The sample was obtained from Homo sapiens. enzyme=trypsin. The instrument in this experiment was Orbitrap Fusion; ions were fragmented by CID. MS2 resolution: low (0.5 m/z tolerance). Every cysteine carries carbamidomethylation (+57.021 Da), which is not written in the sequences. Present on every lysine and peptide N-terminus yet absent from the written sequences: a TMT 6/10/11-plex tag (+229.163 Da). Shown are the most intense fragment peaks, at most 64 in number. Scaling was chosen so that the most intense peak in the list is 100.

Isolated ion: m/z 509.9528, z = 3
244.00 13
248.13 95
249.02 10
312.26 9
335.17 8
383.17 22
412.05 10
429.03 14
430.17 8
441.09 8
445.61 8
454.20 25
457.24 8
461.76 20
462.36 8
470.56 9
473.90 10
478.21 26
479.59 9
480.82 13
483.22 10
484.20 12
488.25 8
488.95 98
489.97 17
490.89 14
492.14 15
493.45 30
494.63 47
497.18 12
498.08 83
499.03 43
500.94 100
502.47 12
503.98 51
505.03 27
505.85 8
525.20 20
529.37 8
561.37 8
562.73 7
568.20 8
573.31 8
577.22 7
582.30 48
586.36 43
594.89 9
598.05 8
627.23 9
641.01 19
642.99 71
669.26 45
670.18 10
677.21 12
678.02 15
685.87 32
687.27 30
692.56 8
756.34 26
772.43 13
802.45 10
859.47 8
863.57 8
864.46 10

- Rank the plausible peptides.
  SGVLSVSSGAAAHR - very strong, 99%

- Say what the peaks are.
  m/z 503.98: parent-H2O(3+)
m/z 582.30: y6
m/z 669.26: y7
m/z 586.36: b4
m/z 756.34: y8
m/z 454.20: y4
m/z 383.17: y3
m/z 525.20: y5
m/z 772.43: b6
m/z 502.47: b9(2+)
m/z 670.18: y7 13C
m/z 473.90: b8(2+)
m/z 312.26: y2
m/z 573.31: b11(2+)
m/z 335.17: y7(2+)
m/z 859.47: b7

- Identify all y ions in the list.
  y2, y3, y4, y5, y6, y7 and y8.

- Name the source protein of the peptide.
  Laminin subunit alpha-4 (LAMA4, Q16363), residues 296 to 309.

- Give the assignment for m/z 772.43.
  m/z: 772.43 | Ion: b6 | Description: the first 6 residues (SGVLSV), charge 1+

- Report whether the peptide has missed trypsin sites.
  No missed cleavages.